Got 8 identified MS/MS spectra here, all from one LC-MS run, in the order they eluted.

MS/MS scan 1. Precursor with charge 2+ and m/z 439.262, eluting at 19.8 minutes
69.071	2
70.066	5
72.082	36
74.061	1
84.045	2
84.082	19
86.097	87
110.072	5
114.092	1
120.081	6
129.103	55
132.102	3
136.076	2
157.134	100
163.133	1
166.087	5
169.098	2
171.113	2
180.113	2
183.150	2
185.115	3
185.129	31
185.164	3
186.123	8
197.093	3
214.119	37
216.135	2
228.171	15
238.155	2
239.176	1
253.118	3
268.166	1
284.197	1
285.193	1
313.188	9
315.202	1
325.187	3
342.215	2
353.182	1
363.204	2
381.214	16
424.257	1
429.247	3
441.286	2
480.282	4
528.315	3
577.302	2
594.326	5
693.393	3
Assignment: AIVNVKSF (prob. 0.98)
Annotation:
69.071	2	?
70.066	5	?
72.082	36	imm(V)
74.061	1	?
84.045	2	?
84.082	19	imm(K-17)
86.097	87	imm(L/I)
110.072	5	?
114.092	1	?
120.081	6	imm(F)
129.103	55	?
132.102	3	?
136.076	2	?
157.134	100	a2
163.133	1	?
166.087	5	y1
169.098	2	?
171.113	2	?
180.113	2	?
183.150	2	?
185.115	3	?
185.129	31	b2
185.164	3	?
186.123	8	VN-28 internal
197.093	3	?
214.119	37	VN internal
216.135	2	KS internal
228.171	15	VK internal
238.155	2	?
239.176	1	?
253.118	3	y2
268.166	1	?
284.197	1	b3
285.193	1	?
313.188	9	VNV internal
315.202	1	VKS internal
325.187	3	?
342.215	2	NVK internal
353.182	1	?
363.204	2	y3-18
381.214	16	y3
424.257	1	?
429.247	3	NVKS internal
441.286	2	VNVK internal
480.282	4	y4
528.315	3	?
577.302	2	y5-17
594.326	5	y5
693.393	3	y6

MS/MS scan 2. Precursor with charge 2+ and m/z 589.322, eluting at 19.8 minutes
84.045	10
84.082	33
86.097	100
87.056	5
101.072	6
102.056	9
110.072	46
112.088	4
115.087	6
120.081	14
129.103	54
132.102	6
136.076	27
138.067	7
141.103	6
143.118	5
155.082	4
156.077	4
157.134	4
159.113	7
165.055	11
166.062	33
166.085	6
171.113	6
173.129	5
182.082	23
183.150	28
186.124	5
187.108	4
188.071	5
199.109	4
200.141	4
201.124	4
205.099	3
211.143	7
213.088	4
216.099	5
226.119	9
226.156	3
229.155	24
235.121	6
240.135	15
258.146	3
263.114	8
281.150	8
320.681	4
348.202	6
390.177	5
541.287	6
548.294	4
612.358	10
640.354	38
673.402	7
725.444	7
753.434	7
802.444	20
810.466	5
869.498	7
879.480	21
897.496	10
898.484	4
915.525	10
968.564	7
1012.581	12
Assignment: GRGNVGVIGSVY (prob. 0.95)
Annotation:
84.045	10	?
84.082	33	?
86.097	100	imm(L/I)
87.056	5	imm(N)
101.072	6	?
102.056	9	?
110.072	46	?
112.088	4	imm(R-17)
115.087	6	?
120.081	14	?
129.103	54	?
132.102	6	?
136.076	27	imm(Y)
138.067	7	?
141.103	6	?
143.118	5	?
155.082	4	?
156.077	4	?
157.134	4	?
159.113	7	?
165.055	11	?
166.062	33	?
166.085	6	?
171.113	6	?
173.129	5	?
182.082	23	y1
183.150	28	?
186.124	5	?
187.108	4	?
188.071	5	?
199.109	4	?
200.141	4	?
201.124	4	?
205.099	3	?
211.143	7	?
213.088	4	?
216.099	5	?
226.119	9	?
226.156	3	?
229.155	24	?
235.121	6	?
240.135	15	IGS-18 internal
258.146	3	IGS internal
263.114	8	?
281.150	8	y2
320.681	4	b7^2+
348.202	6	?
390.177	5	?
541.287	6	b6
548.294	4	?
612.358	10	a7
640.354	38	b7
673.402	7	?
725.444	7	a8
753.434	7	b8
802.444	20	?
810.466	5	b9
869.498	7	a10
879.480	21	b10-18
897.496	10	b10
898.484	4	?
915.525	10	?
968.564	7	?
1012.581	12	?

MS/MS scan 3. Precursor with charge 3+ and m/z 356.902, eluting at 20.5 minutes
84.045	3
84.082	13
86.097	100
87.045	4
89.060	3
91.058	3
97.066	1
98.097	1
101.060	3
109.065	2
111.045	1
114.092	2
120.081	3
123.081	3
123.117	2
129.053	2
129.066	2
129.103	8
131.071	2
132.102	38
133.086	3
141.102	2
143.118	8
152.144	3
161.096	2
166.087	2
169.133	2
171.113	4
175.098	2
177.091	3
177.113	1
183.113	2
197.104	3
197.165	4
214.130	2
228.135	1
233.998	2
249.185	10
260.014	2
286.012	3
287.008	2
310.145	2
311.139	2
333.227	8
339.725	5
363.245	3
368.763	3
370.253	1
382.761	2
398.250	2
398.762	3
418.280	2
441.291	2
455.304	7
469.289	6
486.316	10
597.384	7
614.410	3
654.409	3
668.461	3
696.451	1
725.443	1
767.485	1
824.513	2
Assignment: GRLAAKVAGIL (prob. 0.99)
Annotation:
84.045	3	?
84.082	13	imm(K-17)
86.097	100	imm(L/I)
87.045	4	?
89.060	3	?
91.058	3	?
97.066	1	?
98.097	1	?
101.060	3	?
109.065	2	?
111.045	1	?
114.092	2	y1-18
120.081	3	?
123.081	3	?
123.117	2	?
129.053	2	?
129.066	2	AG internal
129.103	8	?
131.071	2	?
132.102	38	y1
133.086	3	?
141.102	2	?
143.118	8	VA-28 internal
152.144	3	?
161.096	2	?
166.087	2	?
169.133	2	?
171.113	4	VA internal
175.098	2	?
177.091	3	?
177.113	1	?
183.113	2	?
197.104	3	b2-17
197.165	4	?
214.130	2	b2
228.135	1	VAG internal
233.998	2	?
249.185	10	?
260.014	2	?
286.012	3	?
287.008	2	?
310.145	2	?
311.139	2	?
333.227	8	?
339.725	5	b7-18^2+
363.245	3	?
368.763	3	?
370.253	1	?
382.761	2	?
398.250	2	b4
398.762	3	?
418.280	2	?
441.291	2	a5
455.304	7	?
469.289	6	b5
486.316	10	?
597.384	7	b6
614.410	3	?
654.409	3	?
668.461	3	a7
696.451	1	b7
725.443	1	?
767.485	1	b8
824.513	2	b9

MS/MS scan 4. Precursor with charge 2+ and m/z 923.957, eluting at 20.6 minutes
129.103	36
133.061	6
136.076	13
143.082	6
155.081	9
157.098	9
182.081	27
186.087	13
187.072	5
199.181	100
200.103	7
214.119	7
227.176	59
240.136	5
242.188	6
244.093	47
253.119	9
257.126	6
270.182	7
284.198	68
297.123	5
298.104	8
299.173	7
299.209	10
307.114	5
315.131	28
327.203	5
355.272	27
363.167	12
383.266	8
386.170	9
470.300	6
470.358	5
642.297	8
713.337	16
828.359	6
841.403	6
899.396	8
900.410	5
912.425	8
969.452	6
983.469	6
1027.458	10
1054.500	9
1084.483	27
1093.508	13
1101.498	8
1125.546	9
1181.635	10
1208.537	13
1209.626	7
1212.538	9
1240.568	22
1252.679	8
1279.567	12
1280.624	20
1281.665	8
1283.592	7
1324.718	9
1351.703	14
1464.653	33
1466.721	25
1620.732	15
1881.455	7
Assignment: LIGVGQADNRNAAADQAY (prob. 0.99)
Annotation:
129.103	36	GV-28 internal
133.061	6	?
136.076	13	imm(Y)
143.082	6	AA internal
155.081	9	?
157.098	9	GV internal
182.081	27	y1
186.087	13	GQ internal
187.072	5	AD internal
199.181	100	a2
200.103	7	QA internal
214.119	7	GVG internal
227.176	59	b2
240.136	5	?
242.188	6	?
244.093	47	DQ internal
253.119	9	y2
257.126	6	GQA internal
270.182	7	IGV internal
284.198	68	b3
297.123	5	?
298.104	8	?
299.173	7	?
299.209	10	?
307.114	5	?
315.131	28	QAD internal
327.203	5	IGVG internal
355.272	27	a4
363.167	12	y3-18
383.266	8	b4
386.170	9	AADQ internal
470.300	6	?
470.358	5	?
642.297	8	?
713.337	16	?
828.359	6	?
841.403	6	?
899.396	8	?
900.410	5	?
912.425	8	?
969.452	6	?
983.469	6	?
1027.458	10	?
1054.500	9	?
1084.483	27	?
1093.508	13	y10
1101.498	8	?
1125.546	9	?
1181.635	10	a12
1208.537	13	y11
1209.626	7	b12
1212.538	9	?
1240.568	22	?
1252.679	8	?
1279.567	12	y12
1280.624	20	?
1281.665	8	?
1283.592	7	?
1324.718	9	?
1351.703	14	b14
1464.653	33	y14
1466.721	25	b15
1620.732	15	y16
1881.455	7	?

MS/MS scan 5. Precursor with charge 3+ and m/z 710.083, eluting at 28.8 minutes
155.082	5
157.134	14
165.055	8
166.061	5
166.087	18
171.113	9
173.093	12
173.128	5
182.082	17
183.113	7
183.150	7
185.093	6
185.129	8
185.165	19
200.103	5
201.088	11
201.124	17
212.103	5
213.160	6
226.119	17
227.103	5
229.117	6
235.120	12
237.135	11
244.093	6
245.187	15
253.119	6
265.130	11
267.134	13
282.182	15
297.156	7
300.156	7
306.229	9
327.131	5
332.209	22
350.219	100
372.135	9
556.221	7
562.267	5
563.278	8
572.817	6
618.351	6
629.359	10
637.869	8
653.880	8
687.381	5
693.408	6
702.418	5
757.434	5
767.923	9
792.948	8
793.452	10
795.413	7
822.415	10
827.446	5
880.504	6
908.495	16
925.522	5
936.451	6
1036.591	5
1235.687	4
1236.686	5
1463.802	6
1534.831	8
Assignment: IVHPEANRVQIKQAVEALL (prob. 0.90)
Annotation:
155.082	5	?
157.134	14	?
165.055	8	?
166.061	5	?
166.087	18	?
171.113	9	?
173.093	12	?
173.128	5	?
182.082	17	?
183.113	7	?
183.150	7	?
185.093	6	?
185.129	8	?
185.165	19	a2
200.103	5	?
201.088	11	?
201.124	17	?
212.103	5	?
213.160	6	b2
226.119	17	?
227.103	5	?
229.117	6	?
235.120	12	?
237.135	11	?
244.093	6	?
245.187	15	y2
253.119	6	?
265.130	11	?
267.134	13	?
282.182	15	?
297.156	7	?
300.156	7	AVE internal
306.229	9	?
327.131	5	?
332.209	22	b3-18
350.219	100	b3
372.135	9	?
556.221	7	?
562.267	5	?
563.278	8	?
572.817	6	b10^2+
618.351	6	?
629.359	10	b11^2+
637.869	8	?
653.880	8	?
687.381	5	?
693.408	6	b12^2+
702.418	5	?
757.434	5	b13^2+
767.923	9	?
792.948	8	b14^2+
793.452	10	b14^2+ isotope
795.413	7	?
822.415	10	?
827.446	5	?
880.504	6	?
908.495	16	?
925.522	5	?
936.451	6	?
1036.591	5	?
1235.687	4	?
1236.686	5	?
1463.802	6	?
1534.831	8	?

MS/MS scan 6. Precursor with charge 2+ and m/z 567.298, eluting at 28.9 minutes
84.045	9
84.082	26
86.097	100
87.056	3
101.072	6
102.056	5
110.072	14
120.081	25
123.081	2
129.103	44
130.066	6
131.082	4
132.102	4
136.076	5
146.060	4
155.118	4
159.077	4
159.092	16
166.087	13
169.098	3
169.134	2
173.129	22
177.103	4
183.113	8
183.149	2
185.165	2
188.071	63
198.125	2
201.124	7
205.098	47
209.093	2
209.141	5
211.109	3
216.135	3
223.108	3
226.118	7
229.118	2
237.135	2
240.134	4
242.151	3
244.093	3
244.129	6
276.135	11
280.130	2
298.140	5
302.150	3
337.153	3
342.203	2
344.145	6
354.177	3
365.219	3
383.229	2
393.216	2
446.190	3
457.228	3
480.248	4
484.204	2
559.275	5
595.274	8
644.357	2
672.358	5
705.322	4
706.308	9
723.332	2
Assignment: SKDDLLVSAW (prob. 0.90)
Annotation:
84.045	9	?
84.082	26	imm(K-17)
86.097	100	imm(L/I)
87.056	3	?
101.072	6	?
102.056	5	?
110.072	14	?
120.081	25	?
123.081	2	?
129.103	44	?
130.066	6	?
131.082	4	?
132.102	4	?
136.076	5	?
146.060	4	?
155.118	4	?
159.077	4	?
159.092	16	imm(W)
166.087	13	?
169.098	3	?
169.134	2	?
173.129	22	?
177.103	4	?
183.113	8	?
183.149	2	?
185.165	2	?
188.071	63	?
198.125	2	b2-18
201.124	7	?
205.098	47	y1
209.093	2	?
209.141	5	?
211.109	3	?
216.135	3	b2
223.108	3	?
226.118	7	?
229.118	2	?
237.135	2	?
240.134	4	?
242.151	3	?
244.093	3	?
244.129	6	?
276.135	11	y2
280.130	2	?
298.140	5	?
302.150	3	?
337.153	3	?
342.203	2	DLL internal
344.145	6	DDL internal
354.177	3	?
365.219	3	?
383.229	2	?
393.216	2	?
446.190	3	b4
457.228	3	DDLL internal
480.248	4	?
484.204	2	?
559.275	5	b5
595.274	8	?
644.357	2	?
672.358	5	b6
705.322	4	?
706.308	9	?
723.332	2	?

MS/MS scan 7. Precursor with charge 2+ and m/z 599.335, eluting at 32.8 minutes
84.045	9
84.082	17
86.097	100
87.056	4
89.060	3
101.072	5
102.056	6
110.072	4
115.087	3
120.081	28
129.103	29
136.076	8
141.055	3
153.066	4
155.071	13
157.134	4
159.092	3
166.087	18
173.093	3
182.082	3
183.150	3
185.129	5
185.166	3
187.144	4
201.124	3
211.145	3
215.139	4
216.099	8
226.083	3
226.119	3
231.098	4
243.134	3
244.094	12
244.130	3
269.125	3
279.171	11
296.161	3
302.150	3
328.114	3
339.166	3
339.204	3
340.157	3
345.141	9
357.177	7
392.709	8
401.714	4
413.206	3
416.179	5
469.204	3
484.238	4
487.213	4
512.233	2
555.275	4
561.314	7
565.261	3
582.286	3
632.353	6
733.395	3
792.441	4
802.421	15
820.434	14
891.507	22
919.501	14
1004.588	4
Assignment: RFSLGATSVLF (prob. 0.95)
Annotation:
84.045	9	?
84.082	17	?
86.097	100	imm(L/I)
87.056	4	?
89.060	3	?
101.072	5	?
102.056	6	?
110.072	4	?
115.087	3	?
120.081	28	imm(F)
129.103	29	?
136.076	8	?
141.055	3	?
153.066	4	?
155.071	13	?
157.134	4	?
159.092	3	?
166.087	18	y1
173.093	3	AT internal
182.082	3	?
183.150	3	?
185.129	5	?
185.166	3	?
187.144	4	?
201.124	3	SL internal
211.145	3	?
215.139	4	?
216.099	8	?
226.083	3	?
226.119	3	?
231.098	4	?
243.134	3	?
244.094	12	?
244.130	3	?
269.125	3	?
279.171	11	y2
296.161	3	?
302.150	3	?
328.114	3	?
339.166	3	?
339.204	3	?
340.157	3	?
345.141	9	?
357.177	7	?
392.709	8	?
401.714	4	b8-18^2+
413.206	3	?
416.179	5	?
469.204	3	?
484.238	4	?
487.213	4	?
512.233	2	?
555.275	4	?
561.314	7	b5
565.261	3	?
582.286	3	?
632.353	6	b6
733.395	3	b7
792.441	4	a8
802.421	15	b8-18
820.434	14	b8
891.507	22	a9
919.501	14	b9
1004.588	4	?

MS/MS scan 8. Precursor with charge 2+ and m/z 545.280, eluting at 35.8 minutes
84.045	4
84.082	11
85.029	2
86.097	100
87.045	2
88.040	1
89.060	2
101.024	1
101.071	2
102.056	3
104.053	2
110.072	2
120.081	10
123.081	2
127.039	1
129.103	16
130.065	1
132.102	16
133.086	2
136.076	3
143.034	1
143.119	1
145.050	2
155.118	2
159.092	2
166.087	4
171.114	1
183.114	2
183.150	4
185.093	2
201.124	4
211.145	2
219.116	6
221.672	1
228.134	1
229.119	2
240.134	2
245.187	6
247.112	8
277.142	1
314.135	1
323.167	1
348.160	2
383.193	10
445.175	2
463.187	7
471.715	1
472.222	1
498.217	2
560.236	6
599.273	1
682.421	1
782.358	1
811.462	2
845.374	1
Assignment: M(+15.99)VTDPIGDLL (prob. 0.95)
Annotation:
84.045	4	?
84.082	11	?
85.029	2	?
86.097	100	imm(L/I)
87.045	2	?
88.040	1	imm(D)
89.060	2	?
101.024	1	?
101.071	2	?
102.056	3	?
104.053	2	imm(M)
110.072	2	?
120.081	10	?
123.081	2	?
127.039	1	?
129.103	16	?
130.065	1	?
132.102	16	y1
133.086	2	?
136.076	3	?
143.034	1	?
143.119	1	IG-28 internal
145.050	2	?
155.118	2	?
159.092	2	?
166.087	4	?
171.114	1	IG internal
183.114	2	b2-64
183.150	4	PI-28 internal
185.093	2	?
201.124	4	VT internal
211.145	2	PI internal
219.116	6	a2
221.672	1	?
228.134	1	?
229.119	2	DL internal
240.134	2	?
245.187	6	y2
247.112	8	b2
277.142	1	?
314.135	1	TDP internal
323.167	1	?
348.160	2	b3
383.193	10	DPIG internal
445.175	2	b4-18
463.187	7	b4
471.715	1	?
472.222	1	?
498.217	2	?
560.236	6	b5
599.273	1	?
682.421	1	?
782.358	1	?
811.462	2	?
845.374	1	b8

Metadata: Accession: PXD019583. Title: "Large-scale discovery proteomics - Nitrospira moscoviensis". The sample comes from Nitrospira moscoviensis. Recorded for this sample: strain: M-1; genome: NZ_CP011801.1; material: cells; medium: NOB mineral salts medium with nitrite; setting: membrane bioreactor, steady state; extract: membrane protein fraction (DDM solubilised). Cleavage enzyme: chymotrypsin. Spectra from Q Exactive.